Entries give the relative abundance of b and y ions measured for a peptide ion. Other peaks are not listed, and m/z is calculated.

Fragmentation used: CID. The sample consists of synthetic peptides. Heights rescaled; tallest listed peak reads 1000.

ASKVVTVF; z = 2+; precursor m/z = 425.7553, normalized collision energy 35
159.076, 20 (b2)
166.086, 550 (y1)
265.155, 80 (y2)
287.171, 20 (b3)
343.216, 90 (b7^2)
366.202, 190 (y3)
386.240, 40 (b4)
465.271, 20 (y4)
485.308, 340 (b5)
564.339, 30 (y5)
586.356, 110 (b6)
685.424, 1000 (b7)
692.434, 60 (y6)

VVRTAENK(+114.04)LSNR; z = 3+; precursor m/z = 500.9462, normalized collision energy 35
175.119, 30 (y1)
199.144, 30 (b2)
289.162, 80 (y2)
328.690, 20 (b6^2)
355.245, 100 (b3)
366.212, 160 (y5^2)
376.194, 960 (y3)
385.711, 20 (b7^2)
423.233, 190 (y6^2)
456.293, 40 (b4)
487.754, 20 (y7^2)
489.278, 1000 (y4)
506.780, 170 (b8^2)
523.273, 20 (y8^2)
527.330, 120 (b5)
563.322, 240 (b9^2)
573.797, 30 (y9^2)
606.838, 40 (b10^2)
651.847, 200 (y10^2)
656.373, 250 (b6)
663.860, 30 (b11^2)
701.381, 50 (y11^2)
731.416, 40 (y5)
770.416, 150 (b7)
845.459, 20 (y6)

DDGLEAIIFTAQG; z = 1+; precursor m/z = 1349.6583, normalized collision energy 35
601.246, 154 (b6)
636.335, 231 (y6)
714.330, 692 (b7)
827.415, 1000 (b8)
974.483, 692 (b9)
1075.531, 615 (b10)
1119.604, 154 (y11)
1146.568, 615 (b11)
1274.626, 308 (b12)

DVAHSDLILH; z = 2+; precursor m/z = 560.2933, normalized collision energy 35
215.103, 100 (b2)
269.161, 280 (y2)
286.140, 30 (b3)
382.245, 80 (y3)
417.727, 700 (y7^2)
423.199, 250 (b4)
426.217, 10 (b8^2)
453.246, 1000 (y8^2)
495.329, 170 (y4)
502.780, 310 (y9^2)
510.231, 110 (b5)
610.356, 120 (y5)
625.258, 160 (b6)
697.388, 570 (y6)
738.342, 190 (b7)
834.447, 250 (y7)
851.426, 530 (b8)
905.484, 170 (y8)
964.510, 890 (b9)

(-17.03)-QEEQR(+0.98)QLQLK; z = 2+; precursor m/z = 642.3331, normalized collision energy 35
241.082, 70 (b2)
260.197, 560 (y2)
370.124, 310 (b3)
388.255, 740 (y3)
448.709, 80 (b7^2)
457.775, 340 (y7^2)
498.183, 370 (b4)
501.340, 820 (y4)
512.738, 20 (b8^2)
522.296, 180 (y8^2)
569.280, 30 (b9^2)
586.817, 140 (y9^2)
629.398, 1000 (y5)
655.268, 210 (b5)
783.327, 470 (b6)
786.483, 390 (y6)
896.411, 880 (b7)
914.542, 20 (y7)
1024.469, 380 (b8)
1043.584, 10 (y8)
1137.553, 670 (b9)

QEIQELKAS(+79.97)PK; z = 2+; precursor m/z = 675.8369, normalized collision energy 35
244.166, 620 (y2)
258.108, 260 (b2)
362.194, 30 (y6^2)
371.193, 280 (b3)
411.164, 390 (y3)
426.715, 50 (y7^2)
435.240, 80 (b7^2)
470.759, 110 (b8^2)
482.201, 650 (y4)
490.744, 140 (y8^2)
499.251, 130 (b4)
547.286, 270 (y9^2)
554.258, 110 (b9^2)
602.784, 160 (b10^2)
610.296, 950 (y5)
611.808, 550 (y10^2)
628.294, 1000 (b5)
723.380, 330 (y6)
741.378, 120 (b6)
852.423, 150 (y7)
869.473, 80 (b7)
940.510, 190 (b8)
980.481, 80 (y8)
1093.565, 220 (y9)
1107.508, 40 (b9)
1204.561, 30 (b10)

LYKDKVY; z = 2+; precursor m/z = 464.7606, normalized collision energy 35
182.081, 250 (y1)
277.155, 150 (b2)
326.687, 150 (y5^2)
374.224, 200 (b6^2)
408.219, 1000 (y6^2)
409.245, 50 (y3)
520.277, 50 (b4)
524.271, 200 (y4)
648.372, 150 (b5)
652.366, 950 (y5)
747.440, 350 (b6)
815.430, 150 (y6)

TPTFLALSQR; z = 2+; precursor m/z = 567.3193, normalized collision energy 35
175.119, 21 (y1)
199.108, 106 (b2)
300.155, 43 (b3)
303.178, 96 (y2)
344.211, 74 (y6^2)
390.210, 627 (y3)
417.745, 21 (y7^2)
447.224, 170 (b4)
468.269, 149 (y8^2)
503.294, 596 (y4)
516.795, 500 (y9^2)
560.308, 160 (b5)
574.331, 1000 (y5)
631.345, 181 (b6)
687.415, 1000 (y6)
744.429, 181 (b7)
831.461, 32 (b8)
834.483, 415 (y7)
935.531, 404 (y8)
959.520, 32 (b9)

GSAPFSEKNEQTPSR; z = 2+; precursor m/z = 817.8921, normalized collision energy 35
359.204, 150 (y3)
416.201, 20 (y7^2)
459.719, 10 (b9^2)
460.219, 90 (b5)
480.249, 10 (y8^2)
544.770, 20 (y9^2)
588.310, 230 (y5)
661.820, 30 (y11^2)
676.294, 40 (b7)
710.347, 1000 (y12^2)
717.353, 120 (y6)
730.836, 10 (b14^2)
745.865, 300 (y13^2)
789.381, 40 (y14^2)
804.389, 20 (b8)
831.396, 310 (y7)
918.432, 30 (b9)
959.490, 260 (y8)
1047.474, 80 (b10)
1088.533, 120 (y9)
1175.533, 240 (b11)
1276.580, 90 (b12)
1322.634, 50 (y11)
1419.686, 60 (y12)
1460.665, 20 (b14)

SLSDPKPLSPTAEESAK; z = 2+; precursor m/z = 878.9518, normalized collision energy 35
305.182, 20 (y3)
403.182, 10 (b4)
434.225, 20 (y4)
500.235, 10 (b5)
563.267, 20 (y5)
565.290, 100 (y11^2)
628.330, 20 (b6)
629.338, 30 (y12^2)
634.304, 20 (y6)
677.864, 1000 (y13^2)
725.383, 10 (b7)
735.352, 20 (y7)
778.894, 30 (y15^2)
832.405, 140 (y8)
838.467, 30 (b8)
919.437, 120 (y9)
925.499, 30 (b9)
1032.521, 30 (y10)
1129.573, 890 (y11)
1194.636, 10 (b12)
1257.668, 10 (y12)
1323.679, 30 (b13)
1354.721, 100 (y13)
1452.722, 30 (b14)
1610.791, 20 (b16)

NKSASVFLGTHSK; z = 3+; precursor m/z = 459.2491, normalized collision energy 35
147.113, 20 (y1)
186.106, 10 (y3^2)
201.111, 20 (b4^2)
234.145, 80 (y2)
243.145, 30 (b2)
265.140, 60 (y5^2)
294.161, 30 (b6^2)
321.682, 260 (y6^2)
330.177, 20 (b3)
367.695, 70 (b7^2)
371.204, 50 (y3)
395.216, 240 (y7^2)
401.214, 90 (b4)
424.237, 140 (b8^2)
444.751, 300 (y8^2)
452.748, 410 (b9^2)
472.251, 110 (y4)
488.246, 70 (b5)
503.272, 30 (b10^2)
523.785, 70 (y10^2)
529.273, 1000 (y5)
567.301, 100 (y11^2)
571.801, 80 (b11^2)
587.315, 460 (b6)
615.317, 50 (b12^2)
631.349, 580 (y12^2)
642.357, 260 (y6)
734.383, 520 (b7)
789.425, 40 (y7)
847.467, 20 (b8)